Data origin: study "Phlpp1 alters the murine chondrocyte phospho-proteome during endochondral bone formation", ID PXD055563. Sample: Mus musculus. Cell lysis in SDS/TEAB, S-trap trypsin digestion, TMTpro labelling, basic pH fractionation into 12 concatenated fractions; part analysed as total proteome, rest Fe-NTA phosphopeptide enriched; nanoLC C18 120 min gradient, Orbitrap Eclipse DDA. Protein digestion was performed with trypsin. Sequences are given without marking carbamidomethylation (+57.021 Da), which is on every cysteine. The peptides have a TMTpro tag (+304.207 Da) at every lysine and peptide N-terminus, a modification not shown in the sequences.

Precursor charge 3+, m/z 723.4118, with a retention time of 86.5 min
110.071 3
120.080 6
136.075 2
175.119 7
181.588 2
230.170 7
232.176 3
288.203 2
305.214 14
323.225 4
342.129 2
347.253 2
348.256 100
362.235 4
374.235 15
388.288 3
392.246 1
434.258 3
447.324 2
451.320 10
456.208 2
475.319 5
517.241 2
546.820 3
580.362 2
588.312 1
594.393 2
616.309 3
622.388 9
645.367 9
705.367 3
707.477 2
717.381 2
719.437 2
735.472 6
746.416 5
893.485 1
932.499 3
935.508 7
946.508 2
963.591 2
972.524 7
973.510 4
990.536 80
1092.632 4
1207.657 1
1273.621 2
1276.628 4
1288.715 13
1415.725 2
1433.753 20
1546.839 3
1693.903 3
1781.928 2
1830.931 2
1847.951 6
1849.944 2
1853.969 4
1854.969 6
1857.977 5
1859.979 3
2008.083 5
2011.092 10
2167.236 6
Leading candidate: GLFLPEDENLREK, probability 99%
Chemical formula: C85[13C]14H160N20[15N]4O29 | Monoisotopic mass: 2167.2134 Da | Precursor mass error: +0.1 ppm | Bond coverage: 9 of 12 | Protein: Aspartyl/asparaginyl beta-hydroxylase (Asph, Q8BSY0) | Position in protein: 593-605 | Order not fixed by the main ion series: P5-E6, N9-R11
Annotated peaks:
- imm(F), 120.08
- whole tag, 305.21
- b1, 362.24
- a2, 447.32
- y1, 451.32
- b2, 475.32
- y6^2, 546.82
- y2, 580.36
- a3, 594.39
- b3, 622.39
- a4, 707.48
- y9^2, 717.38
- y3-NH3, 719.44
- b4, 735.47
- y5, 963.59
- y6, 1092.63
- y7, 1207.66
- b10-NH3, 1415.73
- y9, 1433.75
- y10, 1546.84
- y11, 1693.90